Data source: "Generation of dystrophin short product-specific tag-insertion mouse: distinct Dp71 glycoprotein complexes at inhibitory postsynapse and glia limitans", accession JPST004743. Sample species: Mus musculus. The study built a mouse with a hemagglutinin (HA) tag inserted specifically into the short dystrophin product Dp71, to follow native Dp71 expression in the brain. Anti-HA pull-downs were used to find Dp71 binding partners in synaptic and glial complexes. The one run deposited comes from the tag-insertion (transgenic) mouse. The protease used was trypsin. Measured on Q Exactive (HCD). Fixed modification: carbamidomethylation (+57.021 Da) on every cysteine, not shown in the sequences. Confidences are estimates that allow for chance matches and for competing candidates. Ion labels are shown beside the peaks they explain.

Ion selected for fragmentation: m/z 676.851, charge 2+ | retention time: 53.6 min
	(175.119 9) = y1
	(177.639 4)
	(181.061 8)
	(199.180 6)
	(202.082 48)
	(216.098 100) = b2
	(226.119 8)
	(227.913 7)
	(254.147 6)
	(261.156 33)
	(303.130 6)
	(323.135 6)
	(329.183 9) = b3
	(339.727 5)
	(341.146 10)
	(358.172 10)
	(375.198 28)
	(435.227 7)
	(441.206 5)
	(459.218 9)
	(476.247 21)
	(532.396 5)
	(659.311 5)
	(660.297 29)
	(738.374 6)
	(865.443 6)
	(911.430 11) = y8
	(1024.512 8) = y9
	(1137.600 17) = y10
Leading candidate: SQLLGS(fo)AHEVQR (very weak)
Neutral mass: 1351.687 Da